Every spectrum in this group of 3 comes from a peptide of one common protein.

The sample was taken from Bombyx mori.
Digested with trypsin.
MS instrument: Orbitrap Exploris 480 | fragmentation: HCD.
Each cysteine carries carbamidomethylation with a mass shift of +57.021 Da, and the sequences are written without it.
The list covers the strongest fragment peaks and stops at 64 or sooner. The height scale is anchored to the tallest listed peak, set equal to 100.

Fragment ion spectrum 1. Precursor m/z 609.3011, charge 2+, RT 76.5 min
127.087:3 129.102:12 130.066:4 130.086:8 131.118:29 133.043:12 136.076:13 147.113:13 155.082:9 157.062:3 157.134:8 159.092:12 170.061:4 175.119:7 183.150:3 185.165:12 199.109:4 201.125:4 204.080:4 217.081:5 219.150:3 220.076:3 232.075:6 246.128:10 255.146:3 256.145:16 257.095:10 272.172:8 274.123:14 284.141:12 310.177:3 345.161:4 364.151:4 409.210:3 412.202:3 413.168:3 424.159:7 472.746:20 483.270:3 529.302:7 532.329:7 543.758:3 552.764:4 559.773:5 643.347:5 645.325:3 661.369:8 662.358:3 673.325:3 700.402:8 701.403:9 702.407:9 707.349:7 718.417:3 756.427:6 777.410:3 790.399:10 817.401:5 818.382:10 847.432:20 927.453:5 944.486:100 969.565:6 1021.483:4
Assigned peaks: 127.087 PG-CO internal; 133.043 imm C(cam); 155.082 PG internal; 175.119 y1; 246.128 a2; 255.146 y2-NH3; 272.172 y2; 274.123 b2; 413.168 PGEE internal; 472.746 y8^2+; 532.329 y4; 543.758 y9-H2O^2+; 552.764 y9^2+; 661.369 y5; 673.325 PGEEFL internal; 847.432 y7; 927.453 y8-NH3; 944.486 y8
Putative peptide: ICPGEEFLPR
Confidence: 99%

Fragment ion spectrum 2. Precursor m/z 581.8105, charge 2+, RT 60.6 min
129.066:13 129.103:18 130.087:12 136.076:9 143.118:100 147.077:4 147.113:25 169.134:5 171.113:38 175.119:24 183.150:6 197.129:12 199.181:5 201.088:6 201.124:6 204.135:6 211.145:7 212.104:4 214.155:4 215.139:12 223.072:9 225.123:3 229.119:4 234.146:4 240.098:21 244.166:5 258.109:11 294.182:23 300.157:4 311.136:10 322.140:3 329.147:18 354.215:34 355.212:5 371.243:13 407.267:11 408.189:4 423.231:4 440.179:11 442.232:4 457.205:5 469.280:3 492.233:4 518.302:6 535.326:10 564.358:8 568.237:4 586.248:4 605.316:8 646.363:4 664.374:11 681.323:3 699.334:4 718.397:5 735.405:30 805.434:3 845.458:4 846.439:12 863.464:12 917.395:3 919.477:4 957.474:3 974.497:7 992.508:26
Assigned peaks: 129.103 y1-H2O; 130.087 y1-NH3; 143.118 a2; 147.113 y1; 171.113 b2; 201.088 AE internal; 201.124 VE-CO internal; 229.119 VE internal; 240.098 EQ-H2O internal; 258.109 EQ internal; 294.182 y2; 300.157 b3; 311.136 EQA-H2O internal; 329.147 EQA internal; 407.267 y3; 423.231 y7-H2O^2+; 442.232 AEQI internal; 457.205 QAEQ internal; 518.302 y4-NH3; 535.326 y4; 646.363 y5-H2O; 664.374 y5; 735.405 y6; 845.458 y7-H2O; 846.439 y7-NH3; 863.464 y7; 974.497 y8-H2O; 992.508 y8
Putative peptide: AVEQAEQIFK
Confidence: 99%

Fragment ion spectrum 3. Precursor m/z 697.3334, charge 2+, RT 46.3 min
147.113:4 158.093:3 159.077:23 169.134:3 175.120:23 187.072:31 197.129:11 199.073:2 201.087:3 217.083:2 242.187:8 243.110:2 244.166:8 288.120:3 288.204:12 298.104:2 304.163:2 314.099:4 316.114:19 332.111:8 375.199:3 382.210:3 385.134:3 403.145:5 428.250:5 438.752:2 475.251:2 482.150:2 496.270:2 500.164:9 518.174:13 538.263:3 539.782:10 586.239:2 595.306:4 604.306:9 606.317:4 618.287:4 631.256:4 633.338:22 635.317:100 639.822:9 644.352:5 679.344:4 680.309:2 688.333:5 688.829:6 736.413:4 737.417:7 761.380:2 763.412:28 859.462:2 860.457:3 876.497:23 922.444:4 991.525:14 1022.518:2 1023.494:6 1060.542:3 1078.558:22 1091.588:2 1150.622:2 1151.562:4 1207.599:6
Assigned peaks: 158.093 y1-NH3; 159.077 a2; 175.120 y1; 187.072 b2; 199.073 ES-H2O internal; 201.087 AE internal; 217.083 ES internal; 242.187 LK internal; 288.120 a3; 298.104 b3-H2O; 304.163 y2; 314.099 ESD-H2O internal; 316.114 b3; 332.111 ESD internal; 375.199 y3; 382.210 y6^2+; 385.134 b4-H2O; 403.145 b4; 438.752 y7^2+; 496.270 y8^2+; 500.164 b5-H2O; 518.174 b5; 538.263 y4; 539.782 y9^2+; 604.306 y10^2+; 618.287 y5-NH3; 631.256 b6; 635.317 y5; 639.822 y11^2+; 688.333 p-H2O^2+; 688.829 p-NH3^2+; 763.412 y6; 859.462 y7-NH3; 876.497 y7; 991.525 y8; 1060.542 y9-H2O; 1078.558 y9; 1207.599 y10
Putative peptide: DAESDLKPYAER
Confidence: 99%

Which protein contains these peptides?
Rab proteins geranylgeranyltransferase component A (101740100, A0A8R1WKF3).

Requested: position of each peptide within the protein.
DAESDLKPYAER (406-417), AVEQAEQIFK (472-481), ICPGEEFLPR (483-492).

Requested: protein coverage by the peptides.
32 of 523 residues, which is 6%.